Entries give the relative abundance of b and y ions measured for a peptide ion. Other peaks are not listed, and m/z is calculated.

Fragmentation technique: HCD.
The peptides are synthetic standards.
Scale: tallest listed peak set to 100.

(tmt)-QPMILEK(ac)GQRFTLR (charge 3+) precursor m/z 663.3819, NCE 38
120.081, 5% immonium F
175.119, 65% y1
288.203, 6% y2
358.229, 100% b1
389.251, 6% y3
410.743, 1% y6^2
439.254, 4% y7^2
455.282, 6% b2
524.307, 48% y8^2
536.319, 13% y4
586.322, 31% b3
588.828, 2% y9^2
645.370, 8% y10^2
699.406, 37% b4
701.912, 4% y11^2
726.913, 6% b10^2
767.432, 3% y12^2
800.448, 2% b11^2
812.490, 12% b5
815.958, 100% y13^2
850.971, 13% b12^2
907.513, 12% b13^2
941.533, 16% b6
1111.638, 2% b7

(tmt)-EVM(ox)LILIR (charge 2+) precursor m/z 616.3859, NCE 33
175.119, 100% y1
288.203, 6% y2
359.213, 40% b1
401.287, 4% y3
458.281, 20% b2
514.371, 4% y4
605.317, 15% b3
627.455, 11% y5
718.401, 25% b4
774.491, 3% y6
831.485, 25% b5
873.559, 8% y7
944.569, 20% b6
1057.653, 8% b7

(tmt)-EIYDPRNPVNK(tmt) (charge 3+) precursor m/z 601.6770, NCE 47
343.724, 3% y4^2
359.213, 100% b1
376.276, 28% y1
472.297, 44% b2
478.796, 3% y6^2
490.319, 36% y2
502.274, 1% b6^2
527.322, 74% y7^2
589.387, 10% y3
635.360, 17% b3
686.440, 34% y4
750.387, 58% b4
800.483, 12% y5

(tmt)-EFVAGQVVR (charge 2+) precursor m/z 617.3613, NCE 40
175.119, 100% y1
274.187, 9% y2
359.213, 51% b1
373.256, 5% y3
501.314, 2% y4
506.281, 30% b2
558.336, 6% y5
605.350, 31% b3
629.373, 11% y6
676.387, 18% b4
728.441, 5% y7
733.408, 12% b5
861.467, 17% b6
875.510, 7% y8
960.535, 3% b7

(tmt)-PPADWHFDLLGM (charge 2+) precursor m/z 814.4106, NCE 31
467.243, 15% b6^2
540.777, 7% b7^2
598.290, 100% b8^2
610.340, 17% b4
654.832, 41% b9^2
711.374, 9% b10^2
739.885, 6% b11^2
796.419, 7% b5
933.478, 4% b6
1018.482, 1% y8

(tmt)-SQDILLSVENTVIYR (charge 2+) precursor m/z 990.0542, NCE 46
175.119, 30% y1
317.202, 17% b1
338.182, 7% y2
445.261, 15% b2
451.266, 5% y3
550.335, 4% y4
560.288, 100% b3
651.382, 4% y5
673.372, 38% b4
765.425, 7% y6
786.456, 34% b5
899.540, 10% b6
986.572, 7% b7
993.536, 2% y8
1080.568, 3% y9
1193.652, 2% y10
1419.821, 2% y12

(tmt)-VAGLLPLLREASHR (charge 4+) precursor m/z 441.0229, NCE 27
175.119, 2% y1
360.209, 22% y9^3
434.741, 4% y7^2
457.297, 10% b3
491.283, 7% y8^2
539.809, 100% y9^2
570.381, 39% b4
596.352, 4% y10^2
683.465, 5% b5

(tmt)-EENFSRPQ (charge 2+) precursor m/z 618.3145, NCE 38
147.076, 16% y1
244.129, 100% y2
359.213, 22% b1
487.262, 7% y4
488.255, 27% b2
496.754, 91% b6^2
545.280, 14% b7^2
602.298, 40% b3
634.331, 10% y5
748.374, 20% y6
749.367, 29% b4
836.399, 28% b5
877.416, 26% y7

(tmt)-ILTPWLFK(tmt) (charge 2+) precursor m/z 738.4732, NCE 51
343.254, 100% b1
376.276, 27% y1
456.338, 44% b2
523.344, 24% y2
557.386, 18% b3
636.428, 13% y3
822.508, 3% y4
840.518, 1% b5
919.560, 2% y5

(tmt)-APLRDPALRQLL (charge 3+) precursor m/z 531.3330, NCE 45
132.102, 12% y1
245.186, 4% y2
301.207, 100% b1
334.226, 26% b4^2
373.245, 1% y3
391.740, 83% b5^2
398.260, 15% b2
405.763, 2% y7^2
440.266, 6% b6^2
475.785, 35% b7^2
511.344, 32% b3
529.346, 12% y4
532.327, 20% b8^2
610.377, 14% b9^2
642.430, 11% y5
646.396, 6% y11^2
713.467, 12% y6
782.472, 2% b5
810.520, 71% y7
879.525, 1% b6
925.547, 4% y8
950.562, 2% b7
1063.646, 1% b8